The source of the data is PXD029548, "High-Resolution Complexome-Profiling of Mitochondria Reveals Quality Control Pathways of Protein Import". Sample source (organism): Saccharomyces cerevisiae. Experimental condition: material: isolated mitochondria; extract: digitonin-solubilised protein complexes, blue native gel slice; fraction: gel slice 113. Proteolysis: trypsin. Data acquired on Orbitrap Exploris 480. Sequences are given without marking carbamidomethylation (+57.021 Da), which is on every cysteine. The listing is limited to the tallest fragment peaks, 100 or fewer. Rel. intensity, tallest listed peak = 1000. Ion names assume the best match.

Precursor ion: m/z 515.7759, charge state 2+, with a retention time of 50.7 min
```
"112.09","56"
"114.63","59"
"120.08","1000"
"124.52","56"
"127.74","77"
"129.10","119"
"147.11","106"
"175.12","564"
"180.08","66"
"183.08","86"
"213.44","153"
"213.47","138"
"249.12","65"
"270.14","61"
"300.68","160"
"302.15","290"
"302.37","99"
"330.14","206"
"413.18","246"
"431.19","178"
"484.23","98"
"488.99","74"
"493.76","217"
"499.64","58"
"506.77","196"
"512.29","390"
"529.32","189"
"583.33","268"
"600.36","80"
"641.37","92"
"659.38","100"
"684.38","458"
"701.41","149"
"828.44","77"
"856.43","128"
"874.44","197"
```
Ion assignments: y1 = 175.12 | y4 = 529.32 | y5 = 600.36 | y5 2+ = 300.68 | y6 = 701.41 | b2 = 183.08 | b3 = 330.14 | b4 = 431.19 | b8 = 856.43 | y4-NH3 = 512.29 | y5-NH3 = 583.33 | y6-NH3 = 684.38 | b4-H2O = 413.18 | a3 = 302.15 | a8 = 828.44 | precursor-H2O 2+ = 506.77 | int(FT) = 249.12 | int(TAP) = 270.14 | immonium R-NH3 = 112.09 | immonium F = 120.08
Peptide call: [+27.9949]-PGFTAPTRR [very likely]
Modified residues: formylation on the N-terminus
Molecular formula: C45H71N15O13
Calculated mass: 1029.5356 Da
Precursor error: +1.6 ppm
Intensity explained: 74%
Cleavages seen: 5 of 8
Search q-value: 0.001
Neutral mass: 1029.537 Da
Stretches of unproven order: P1-G2, P6-R8